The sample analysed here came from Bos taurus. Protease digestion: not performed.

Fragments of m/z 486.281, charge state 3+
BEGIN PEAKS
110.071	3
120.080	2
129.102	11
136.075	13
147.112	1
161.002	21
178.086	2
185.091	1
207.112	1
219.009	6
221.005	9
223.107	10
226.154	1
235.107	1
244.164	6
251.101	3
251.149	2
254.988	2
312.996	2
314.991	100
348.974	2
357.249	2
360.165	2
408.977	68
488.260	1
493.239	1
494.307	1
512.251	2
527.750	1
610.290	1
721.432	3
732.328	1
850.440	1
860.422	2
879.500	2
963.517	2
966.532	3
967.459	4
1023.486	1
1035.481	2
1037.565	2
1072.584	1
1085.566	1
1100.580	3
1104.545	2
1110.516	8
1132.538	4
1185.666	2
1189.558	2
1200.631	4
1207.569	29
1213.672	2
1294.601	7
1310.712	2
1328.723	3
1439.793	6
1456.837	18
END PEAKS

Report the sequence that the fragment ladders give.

The precursor at m/z 486.281, charge 3+, has a neutral mass of 1455.821 Da.

Here is the y series, read from the C-terminus and starting from water plus a proton (19.018):
y1 147.112: +128.094 = K
y2 244.164: +97.052 = P
y3 357.249: +113.085 = L/I
y4 494.307: +137.058 = H
y6 721.432: +227.125 = a gap that could be A + R, or L/I + N, or Q + V
y8 879.500: +158.068 = a gap that could be A + S, or G + T
y9 966.532: +87.032 = S
y10 1037.565: +71.033 = A
y11 1200.631: +163.066 = Y
y12 1328.723: +128.092 = K
End of the y ladder to MH+: 128.11 = K

b-ion ladder, read starting at the N-terminus, from a single proton (1.007):
b 850.440: +849.433 = an open gap
b 963.517: +113.077 = L/I
b 1100.580: +137.063 = H
b 1213.672: +113.092 = L/I
b 1310.712: +97.040 = P
Last b ion to whole peptide (MH+, less water): 128.11 = K

Joining the ladders at b 850.440 and y 721.432: 114.04 = N

From these steps alone: KKYAS<158.068>NLHLPK. Each L may be isoleucine.

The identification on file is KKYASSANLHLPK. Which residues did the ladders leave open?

Gap 158.068 -> SA (158.069)
Its calculated mass is 1455.820 Da, and the precursor gives 1455.821.

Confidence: 99%
What each peak is: 110.071 [imm(H)], 129.102 [b(2)++], 136.075 [imm(Y)], 147.112 [y(1)], 226.154 [y(2)-H2O], 244.164 [y(2)], 357.249 [y(3)], 494.307 [y(4)], 721.432 [y(6)], 850.440 [b(8)], 879.500 [y(8)], 963.517 [b(9)], 966.532 [y(9)], 1037.565 [y(10)], 1072.584 [a(10)], 1100.580 [b(10)], 1185.666 [a(11)], 1200.631 [y(11)], 1213.672 [b(11)], 1310.712 [b(12)], 1328.723 [y(12)]
Likely interfering peptide: YSPSYKEDKHFG [z=3] - 223.107 [y(2)], 251.101 [b(2)], 360.165 [y(3)], 488.260 [y(4)], 732.328 [y(6)], 860.422 [y(7)], 1023.486 [y(8)], 1110.516 [y(9)], 1207.569 [y(10)], 1294.601 [y(11)]